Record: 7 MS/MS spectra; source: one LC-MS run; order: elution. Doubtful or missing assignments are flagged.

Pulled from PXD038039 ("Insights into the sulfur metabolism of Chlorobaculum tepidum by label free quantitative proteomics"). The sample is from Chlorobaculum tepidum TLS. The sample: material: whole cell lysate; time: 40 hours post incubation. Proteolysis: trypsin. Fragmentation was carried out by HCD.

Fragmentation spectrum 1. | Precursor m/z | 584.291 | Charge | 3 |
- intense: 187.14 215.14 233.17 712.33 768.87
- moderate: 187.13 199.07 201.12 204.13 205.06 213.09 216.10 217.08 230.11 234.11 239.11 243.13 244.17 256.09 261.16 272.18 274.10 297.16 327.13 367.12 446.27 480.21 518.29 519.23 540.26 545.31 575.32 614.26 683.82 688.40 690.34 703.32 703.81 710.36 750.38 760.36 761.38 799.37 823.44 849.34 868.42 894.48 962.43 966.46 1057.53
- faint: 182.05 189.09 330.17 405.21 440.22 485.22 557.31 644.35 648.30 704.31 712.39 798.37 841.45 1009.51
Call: TLIGATDPAQADEGTIR with a sodium ion in place of a proton (+21.982 Da); the site is not settled (prob. 0.90)
Observed mass: 1749.851 Da
Peak labels:
m/z 187.14: a(2)
m/z 215.14: b(2)
m/z 230.11: int GAT
m/z 297.16: int PAQ
m/z 367.12: int GATD(na)
m/z 446.27: y(4)
m/z 557.31: y(5)-H2O
m/z 575.32: y(5)
m/z 648.30: y(12)++
m/z 683.82: y(13)++
m/z 690.34: y(6)
m/z 703.32: y(14)-H2O++
m/z 703.81: y(14)-NH3++
m/z 712.33: y(14)++
m/z 760.36: y(15)-NH3++
m/z 761.38: y(7)
m/z 768.87: y(15)++
m/z 1057.53: y(10)

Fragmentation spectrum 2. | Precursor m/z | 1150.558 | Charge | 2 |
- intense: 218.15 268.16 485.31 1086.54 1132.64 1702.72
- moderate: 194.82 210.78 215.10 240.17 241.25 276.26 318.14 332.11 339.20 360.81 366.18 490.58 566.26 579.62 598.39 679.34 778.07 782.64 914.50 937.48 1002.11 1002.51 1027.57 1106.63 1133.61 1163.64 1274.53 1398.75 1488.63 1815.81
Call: VDISEDEN(deam)AYHLDAELPGIAK (prob. 0.50); or VDISEDENAYHLDAELPGIAK picked at isotope +1 (prob. 0.40)
Observed mass: 2299.101 Da
Peak labels (first sequence):
m/z 215.10: b(2)
m/z 218.15: y(2)
m/z 268.16: int LPG
m/z 332.11: int SED
m/z 339.20: int PGIA
m/z 366.18: int HLD
m/z 485.31: y(5)
m/z 598.39: y(6)
m/z 1163.64: y(11)
m/z 1274.53: b(11)
m/z 1702.72: b(15)
m/z 1815.81: b(16)

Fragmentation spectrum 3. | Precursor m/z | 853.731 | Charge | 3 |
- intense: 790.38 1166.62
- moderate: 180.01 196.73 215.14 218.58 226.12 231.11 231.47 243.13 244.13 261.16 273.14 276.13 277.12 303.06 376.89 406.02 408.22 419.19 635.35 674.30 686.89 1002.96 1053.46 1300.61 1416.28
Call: GAFESGM(ox)TSAHHYPGTYLAGVFNK picked at isotope +1 (prob. 0.60)
Observed mass: 2558.171 Da (M+1 peak)
Peak labels:
m/z 244.13: y(2)-NH3
m/z 261.16: y(2)
m/z 276.13: b(3)
m/z 408.22: y(3)
m/z 419.19: int YPGT
m/z 635.35: y(6)
m/z 1166.62: y(11)

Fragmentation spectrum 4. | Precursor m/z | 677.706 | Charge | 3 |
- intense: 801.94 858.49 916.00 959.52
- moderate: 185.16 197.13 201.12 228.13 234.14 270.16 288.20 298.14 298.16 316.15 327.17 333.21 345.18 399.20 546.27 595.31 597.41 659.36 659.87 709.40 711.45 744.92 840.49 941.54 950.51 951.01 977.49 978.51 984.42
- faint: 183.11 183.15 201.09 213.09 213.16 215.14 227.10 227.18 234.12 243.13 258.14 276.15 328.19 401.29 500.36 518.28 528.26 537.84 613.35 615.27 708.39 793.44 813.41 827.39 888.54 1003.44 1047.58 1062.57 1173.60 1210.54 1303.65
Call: ISDINAVIELTENPVIIR + a sodium ion in place of a proton (+21.982 Da) (site open) (prob. 0.90)
Observed mass: 2030.096 Da
Peak labels:
m/z 183.11: b(2)-H2O
m/z 185.16: int VI-CO
m/z 197.13: int PV
m/z 201.12: b(2)
m/z 213.16: int VI
m/z 215.14: int LT
m/z 227.18: int II
m/z 228.13: int IN
m/z 288.20: y(2)
m/z 298.14: b(3)-H2O
m/z 316.15: b(3)
m/z 401.29: y(3)
m/z 500.36: y(4)
m/z 597.41: y(5)
m/z 659.87: y(11)++
m/z 709.40: y(12)++
m/z 711.45: y(6)
m/z 744.92: y(13)++
m/z 793.44: y(14)-NH3++
m/z 801.94: y(14)++
m/z 840.49: y(7)
m/z 858.49: y(15)++
m/z 916.00: y(16)++
m/z 941.54: y(8)
m/z 950.51: y(17)-H2O++
m/z 951.01: y(17)-NH3++
m/z 959.52: y(17)++
m/z 977.49: b(9)

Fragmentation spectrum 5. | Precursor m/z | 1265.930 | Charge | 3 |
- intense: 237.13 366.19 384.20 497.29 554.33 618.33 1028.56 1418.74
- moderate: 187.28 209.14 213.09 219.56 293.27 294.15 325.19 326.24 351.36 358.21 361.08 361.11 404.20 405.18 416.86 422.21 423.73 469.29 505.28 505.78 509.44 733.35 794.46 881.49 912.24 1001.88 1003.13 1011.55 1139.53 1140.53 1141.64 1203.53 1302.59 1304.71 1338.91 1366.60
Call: HVFIPTVSFIYNPDYTGSGYGIYGSYYDPVQM(ox)K picked at isotope +1 (prob. 0.90)
Modifications: oxidation on M32
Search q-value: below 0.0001
Observed mass: 3794.768 Da (M+1 peak)
Residues whose order the peaks leave open: H1-V2, P5-V7, P13-I22, G24-Y27, P29-V30, M32-K33
Peak labels:
m/z 209.14: a(2)
m/z 213.09: int PD
m/z 237.13: b(2)
m/z 294.15: y(2)
m/z 325.19: int PVQ
m/z 358.21: y(3)-CH4SO
m/z 366.19: b(3)-H2O
m/z 384.20: b(3)
m/z 404.20: y(3)-H2O
m/z 405.18: y(3)-NH3
m/z 422.21: y(3)
m/z 469.29: a(4)
m/z 497.29: b(4)
m/z 505.78: b(9)-H2O++
m/z 554.33: y(5)-CH4SO
m/z 618.33: y(5)
m/z 733.35: y(6)
m/z 794.46: b(7)
m/z 881.49: b(8)
m/z 1028.56: b(9)
m/z 1139.53: y(10)-CH4SO
m/z 1140.53: y(10)-CH4SO isotope
m/z 1141.64: b(10)
m/z 1203.53: y(10)
m/z 1302.59: y(11)-CH4SO
m/z 1304.71: b(11)
m/z 1366.60: y(11)
m/z 1418.74: b(12)

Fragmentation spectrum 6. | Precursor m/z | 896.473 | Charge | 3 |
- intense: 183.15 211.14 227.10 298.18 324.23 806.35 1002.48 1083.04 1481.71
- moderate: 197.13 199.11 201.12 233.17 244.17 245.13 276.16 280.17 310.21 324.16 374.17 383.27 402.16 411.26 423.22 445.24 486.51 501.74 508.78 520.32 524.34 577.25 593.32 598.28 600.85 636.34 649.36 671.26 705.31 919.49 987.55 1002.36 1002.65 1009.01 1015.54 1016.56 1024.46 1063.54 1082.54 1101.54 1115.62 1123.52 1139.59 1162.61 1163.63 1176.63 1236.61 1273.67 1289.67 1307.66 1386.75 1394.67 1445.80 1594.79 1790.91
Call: unidentified
Observed mass: 2686.397 Da

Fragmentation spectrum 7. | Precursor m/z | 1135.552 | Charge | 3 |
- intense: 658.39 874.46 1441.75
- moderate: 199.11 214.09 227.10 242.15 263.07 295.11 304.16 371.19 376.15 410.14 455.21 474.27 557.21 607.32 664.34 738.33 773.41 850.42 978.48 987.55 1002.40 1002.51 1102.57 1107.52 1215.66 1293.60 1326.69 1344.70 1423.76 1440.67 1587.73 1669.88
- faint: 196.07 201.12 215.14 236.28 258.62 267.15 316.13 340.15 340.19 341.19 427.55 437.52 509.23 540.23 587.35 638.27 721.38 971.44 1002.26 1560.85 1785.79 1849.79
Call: LQEVHGWQEWFFM(ox)DLPELDITDALAVER picked at isotope +1 (prob. 0.99)
Modifications: oxidation on M13
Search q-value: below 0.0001
Observed mass: 3403.634 Da (M+1 peak)
Residues whose order the peaks leave open: L1-Q2, V4-H5, A25-V26, E27-R28
Peak labels:
m/z 199.11: int PE-CO
m/z 215.14: int IT
m/z 227.10: int PE
m/z 242.15: b(2)
m/z 263.07: int M(ox)D
m/z 295.11: int FM(ox)
m/z 304.16: y(2)
m/z 316.13: int EW
m/z 340.19: int LPE
m/z 371.19: b(3)
m/z 376.15: int M(ox)DL
m/z 410.14: int FM(ox)D
m/z 455.21: int DLPE
m/z 474.27: y(4)
m/z 509.23: int HGWQ
m/z 557.21: int FFM(ox)D
m/z 587.35: y(5)
m/z 607.32: b(5)
m/z 658.39: y(6)
m/z 664.34: b(6)
m/z 721.38: y(13)++
m/z 773.41: y(7)
m/z 850.42: b(7)
m/z 874.46: y(8)
m/z 978.48: b(8)
m/z 987.55: y(9)
m/z 1102.57: y(10)
m/z 1107.52: b(9)
m/z 1215.66: y(11)
m/z 1293.60: b(10)
m/z 1326.69: y(12)-H2O
m/z 1344.70: y(12)
m/z 1440.67: b(11)
m/z 1441.75: y(13)
m/z 1587.73: b(12)
m/z 1669.88: y(15)
m/z 1785.79: b(14)-CH4SO
m/z 1849.79: b(14)